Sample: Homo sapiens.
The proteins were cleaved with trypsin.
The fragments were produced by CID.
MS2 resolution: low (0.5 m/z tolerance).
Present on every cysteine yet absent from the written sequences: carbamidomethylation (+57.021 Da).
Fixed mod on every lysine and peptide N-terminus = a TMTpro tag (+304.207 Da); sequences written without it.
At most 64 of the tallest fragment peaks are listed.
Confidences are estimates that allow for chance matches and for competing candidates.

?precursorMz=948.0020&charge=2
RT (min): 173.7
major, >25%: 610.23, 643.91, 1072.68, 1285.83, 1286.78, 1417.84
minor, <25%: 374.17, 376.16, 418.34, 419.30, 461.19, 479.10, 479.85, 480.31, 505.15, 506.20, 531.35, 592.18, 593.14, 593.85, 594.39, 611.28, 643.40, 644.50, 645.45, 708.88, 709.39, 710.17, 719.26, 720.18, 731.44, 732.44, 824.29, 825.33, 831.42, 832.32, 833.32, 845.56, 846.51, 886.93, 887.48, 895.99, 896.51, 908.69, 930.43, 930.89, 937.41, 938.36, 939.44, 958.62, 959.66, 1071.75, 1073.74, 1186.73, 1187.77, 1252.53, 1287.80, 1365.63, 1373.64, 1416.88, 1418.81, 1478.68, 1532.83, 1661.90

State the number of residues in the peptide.
Number of residues: 14.

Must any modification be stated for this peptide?
No, none.

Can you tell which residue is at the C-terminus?
It is serine (S).

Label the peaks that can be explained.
{"479.10": "y4", "610.23": "y5", "709.39": "y6", "824.29": "y7", "937.41": "y8", "418.34": "b1", "531.35": "b2", "644.50": "b3", "731.44": "b4", "845.56": "b5", "958.62": "b6", "1071.75": "b7", "1186.73": "b8", "1285.83": "b9", "1416.88": "b10", "461.19": "y4-H2O", "592.18": "y5-H2O", "419.30": "b1 13C", "593.14": "y5-H2O 13C", "645.45": "b3 13C"}

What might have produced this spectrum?
ILLSNILDVMDEES [0.99]